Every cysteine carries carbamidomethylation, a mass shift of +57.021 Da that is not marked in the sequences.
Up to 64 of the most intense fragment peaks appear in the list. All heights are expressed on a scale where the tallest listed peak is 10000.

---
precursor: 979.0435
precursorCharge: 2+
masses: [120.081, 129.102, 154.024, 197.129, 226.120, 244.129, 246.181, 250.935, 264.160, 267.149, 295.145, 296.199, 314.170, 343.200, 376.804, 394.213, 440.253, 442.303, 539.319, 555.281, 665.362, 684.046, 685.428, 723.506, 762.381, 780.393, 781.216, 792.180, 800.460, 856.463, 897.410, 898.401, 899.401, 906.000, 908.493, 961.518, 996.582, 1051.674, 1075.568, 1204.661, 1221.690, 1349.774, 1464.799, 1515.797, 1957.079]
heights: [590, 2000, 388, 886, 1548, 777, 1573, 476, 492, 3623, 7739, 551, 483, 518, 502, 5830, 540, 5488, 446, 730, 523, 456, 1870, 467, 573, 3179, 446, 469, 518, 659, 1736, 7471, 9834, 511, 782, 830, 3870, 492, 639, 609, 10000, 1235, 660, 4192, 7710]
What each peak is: 120.081 = immonium F, 129.102 = y1-H2O, 197.129 = internal PV, 226.120 = internal PQ, 244.129 = internal DK, 246.181 = y2, 267.149 = a2, 295.145 = b2, 296.199 = internal PVV, 314.170 = internal VVD, 343.200 = internal VDK, 394.213 = b3, 440.253 = internal VDKP, 442.303 = y4, 539.319 = y5-H2O, 555.281 = internal PVDKD, 665.362 = internal PQPVDK, 685.428 = y6, 800.460 = y7, 856.463 = b15++, 906.000 = b16++, 961.518 = b8, 996.582 = y9, 1204.661 = y11-NH3, 1221.690 = y11, 1349.774 = y12, 1464.799 = y13, 1515.797 = b13, 1957.079 = prec
Interpretation: FFVVDKPQPVDKDPVVK
Confidence: very high
Close rivals: n/a
PTMs: none; Theoretical neutral mass: 1956.0720 Da; Share of listed intensity explained: 70%; Bonds covered: 11 of 16; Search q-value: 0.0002

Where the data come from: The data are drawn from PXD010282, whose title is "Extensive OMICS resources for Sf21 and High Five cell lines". Organisms in this study: Spodoptera frugiperda and Trichoplusia ni. The sample: strain: High Five; material: cells; extract: tryptic peptides, high pH reversed-phase prefractionated; method: MaxQuant Andromeda peak list, HCD FTMS. Digestion was done with trypsin. Fragments with a clear isotope pattern were recalculated as singly charged ions.